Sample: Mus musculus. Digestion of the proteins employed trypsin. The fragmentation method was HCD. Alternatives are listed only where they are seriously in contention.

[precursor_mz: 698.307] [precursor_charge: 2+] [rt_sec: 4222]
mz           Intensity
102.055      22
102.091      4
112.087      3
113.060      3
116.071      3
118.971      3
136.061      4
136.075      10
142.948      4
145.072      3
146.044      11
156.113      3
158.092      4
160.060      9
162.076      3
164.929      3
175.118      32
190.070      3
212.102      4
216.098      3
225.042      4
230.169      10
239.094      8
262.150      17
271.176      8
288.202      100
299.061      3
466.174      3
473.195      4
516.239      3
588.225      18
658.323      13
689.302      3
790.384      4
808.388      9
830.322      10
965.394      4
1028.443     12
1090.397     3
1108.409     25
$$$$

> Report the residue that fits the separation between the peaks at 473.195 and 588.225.
Peak-to-peak difference 115.030; matches aspartate (D), residue mass 115.027.

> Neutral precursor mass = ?
1394.599 Da, calculated as (m/z − 1.00728) × 2.

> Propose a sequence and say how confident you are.
(tmt)-Y(ph)DQNYDIR - 99%

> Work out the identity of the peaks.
[(175.118, "y1"), (288.202, "y2"), (808.388, "y6"), (473.195, "b1"), (588.225, "b2"), (830.322, "b4"), (1108.409, "b6"), (158.092, "y1-NH3"), (271.176, "y2-NH3"), (790.384, "y6-H2O"), (1090.397, "b6-H2O"), (689.302, "parent-H2O^2+"), (112.087, "imm R-NH3"), (136.075, "imm Y"), (230.169, "tag ion")]

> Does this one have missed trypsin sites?
No site was missed.

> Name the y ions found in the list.
y1, y2 and y6.